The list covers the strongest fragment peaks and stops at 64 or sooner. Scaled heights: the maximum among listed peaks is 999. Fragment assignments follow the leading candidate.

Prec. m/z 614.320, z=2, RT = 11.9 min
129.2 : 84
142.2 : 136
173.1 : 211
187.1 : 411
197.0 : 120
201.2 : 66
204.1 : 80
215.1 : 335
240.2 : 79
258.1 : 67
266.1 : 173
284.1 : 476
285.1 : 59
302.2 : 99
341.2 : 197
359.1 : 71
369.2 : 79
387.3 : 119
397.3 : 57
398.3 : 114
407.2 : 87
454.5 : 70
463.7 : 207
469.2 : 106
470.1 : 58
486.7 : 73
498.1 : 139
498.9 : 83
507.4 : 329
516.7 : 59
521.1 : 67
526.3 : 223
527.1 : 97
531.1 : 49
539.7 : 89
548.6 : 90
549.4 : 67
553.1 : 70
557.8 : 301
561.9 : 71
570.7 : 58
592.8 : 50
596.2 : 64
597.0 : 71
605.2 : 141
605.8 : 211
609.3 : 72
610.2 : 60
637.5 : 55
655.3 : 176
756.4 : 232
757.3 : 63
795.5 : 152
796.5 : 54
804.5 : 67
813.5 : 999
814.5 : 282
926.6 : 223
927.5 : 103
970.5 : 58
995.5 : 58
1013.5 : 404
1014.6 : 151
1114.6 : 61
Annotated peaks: 204.1 (y2 +GK); 341.2 (y3 +H); 469.2 (y5 +GA); 526.3 (y6 +G); 655.3 (y7 +E); 756.4 (y8 +T); 813.5 (y9 +G); 407.2 (y9^2); 926.6 (y10 +I); 463.7 (y10^2); 1013.5 (y11 +S); 507.4 (y11^2); 1114.6 (y12 +T); 557.8 (y12^2); 215.1 (b2 +IT); 302.2 (b3 +S); 995.5 (y11-H2O); 197.0 (b2-H2O); 284.1 (b3-H2O); 397.3 (b4-H2O); 187.1 (a2); 387.3 (a4); 398.3 (b4-NH3 or y9-H2O^2); 605.2 (prec-H2O^2); 527.1 (y6 isotope); 757.3 (y8 isotope); 814.5 (y9 isotope); 927.5 (y10 isotope); 1014.6 (y11 isotope)
Call: ITSIGTEGGAHGK [confident]
PTMs: none
Calculated monoisotopic mass: 1226.6255 Da
Bond coverage: 10 of 12
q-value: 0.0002
Measured neutral mass: 1226.625 Da
Stretches of unproven order: G9-A10, G12-K13

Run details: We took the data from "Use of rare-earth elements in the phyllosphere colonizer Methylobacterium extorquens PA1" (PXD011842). In terms of species, the sample is from Methylorubrum extorquens PA1. Experimental condition: strain: PA1; material: bacterial cells. Protease used: trypsin. Data were collected with HCD fragmentation on Orbitrap Fusion. MS2 resolution: low (0.5 m/z tolerance).